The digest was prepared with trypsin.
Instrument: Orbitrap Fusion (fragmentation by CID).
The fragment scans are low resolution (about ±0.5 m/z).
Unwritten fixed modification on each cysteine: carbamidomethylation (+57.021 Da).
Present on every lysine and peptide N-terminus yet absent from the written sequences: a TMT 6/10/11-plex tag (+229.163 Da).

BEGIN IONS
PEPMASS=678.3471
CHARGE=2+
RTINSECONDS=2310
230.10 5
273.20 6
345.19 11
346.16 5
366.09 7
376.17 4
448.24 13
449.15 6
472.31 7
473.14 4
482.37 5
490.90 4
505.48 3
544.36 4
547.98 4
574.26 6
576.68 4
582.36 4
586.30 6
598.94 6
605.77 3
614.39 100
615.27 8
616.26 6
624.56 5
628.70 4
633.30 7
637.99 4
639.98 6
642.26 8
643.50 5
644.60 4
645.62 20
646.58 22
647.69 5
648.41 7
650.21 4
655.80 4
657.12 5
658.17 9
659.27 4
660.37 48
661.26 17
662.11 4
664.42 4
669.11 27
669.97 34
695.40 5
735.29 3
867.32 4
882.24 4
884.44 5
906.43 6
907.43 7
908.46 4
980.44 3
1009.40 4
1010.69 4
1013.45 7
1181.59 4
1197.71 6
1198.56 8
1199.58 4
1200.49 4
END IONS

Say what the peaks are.
precursor-H2O^2 = 669.11 | y8 = 1013.45 | b2 = 472.31 | y5 = 633.30 | b3 = 586.30 | y7 = 884.44 | y3 = 376.17 | b8 = 1181.59 | y7-NH3 = 867.32 | b6 = 980.44

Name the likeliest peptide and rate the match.
LENHQENSR
Reliability: 0.99